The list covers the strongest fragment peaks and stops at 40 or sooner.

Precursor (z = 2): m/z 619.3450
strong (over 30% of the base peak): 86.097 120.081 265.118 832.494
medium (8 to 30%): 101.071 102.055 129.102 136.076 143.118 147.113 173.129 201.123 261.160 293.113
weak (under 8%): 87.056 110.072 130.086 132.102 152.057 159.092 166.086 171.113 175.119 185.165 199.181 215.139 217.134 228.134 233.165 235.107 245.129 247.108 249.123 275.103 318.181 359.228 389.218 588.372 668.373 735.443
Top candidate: EYLPFLNTLK
Match confidence: very high
Chemical formula: C60H92N12O16
Intensity explained: 75%
Bond coverage: 5 of 9
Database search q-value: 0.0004
Source protein: Elongator complex protein 1 (Elp1, Q7TT37)
Residues: 917-926
Measured neutral mass: 1236.675 Da
Order not shown by the fragments: E1-Y2, L6-L9
Annotated peaks: 147.113 [y1], 588.372 [y5], 735.443 [y6], 832.494 [y7], 293.113 [b2], 129.102 [y1-H2O], 130.086 [y1-NH3], 275.103 [b2-H2O], 102.055 [a1], 265.118 [a2], 215.139 [internal-TL], 217.134 [internal-PF-CO], 228.134 [internal-LN], 233.165 [internal-FL-CO], 245.129 [internal-PF], 261.160 [internal-FL], 86.097 [imm. L/I], 87.056 [imm. N], 120.081 [imm. F], 136.076 [imm. Y]

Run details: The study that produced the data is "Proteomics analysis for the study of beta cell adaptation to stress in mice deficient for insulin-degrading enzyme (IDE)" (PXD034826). The sample was taken from Mus musculus. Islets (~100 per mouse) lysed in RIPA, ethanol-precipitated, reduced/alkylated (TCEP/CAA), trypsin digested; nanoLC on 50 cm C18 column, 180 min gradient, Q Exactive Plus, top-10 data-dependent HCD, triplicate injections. Recorded for this sample: strain: NOD; material: pancreatic islets. Enzyme: trypsin. Fragment m/z values are singly charged equivalents where a charge could be assigned, and as recorded otherwise.